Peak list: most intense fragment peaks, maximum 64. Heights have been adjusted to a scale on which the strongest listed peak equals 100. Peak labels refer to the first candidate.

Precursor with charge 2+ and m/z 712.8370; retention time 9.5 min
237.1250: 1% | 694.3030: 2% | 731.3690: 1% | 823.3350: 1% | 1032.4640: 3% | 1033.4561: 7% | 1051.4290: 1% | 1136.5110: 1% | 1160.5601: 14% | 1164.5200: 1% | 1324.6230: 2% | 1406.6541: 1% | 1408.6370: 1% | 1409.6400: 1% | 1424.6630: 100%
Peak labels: a2 237.1250, b6 694.3030, y6 731.3690, b7 823.3350, y9 1032.4640, b9 1051.4290, y10 1160.5601, b10 1164.5200, precursor 1424.6630
Candidate sequences:
* TYKGEDENNINK, 99%
Mods: none
Elemental formula: C59H93N17O24
Monoisotopic mass: 1423.6579 Da
Intensity explained: 90%
Bonds covered: 6 of 11
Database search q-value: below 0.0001
Precursor neutral mass: 1423.659 Da
Order not shown by the fragments: T1-Y2, G4-D6, N11-K12

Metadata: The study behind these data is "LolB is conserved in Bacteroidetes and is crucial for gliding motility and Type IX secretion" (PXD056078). Organism(s): Flavobacterium johnsoniae. Proteolysis was carried out with trypsin. The data come from timsTOF Pro.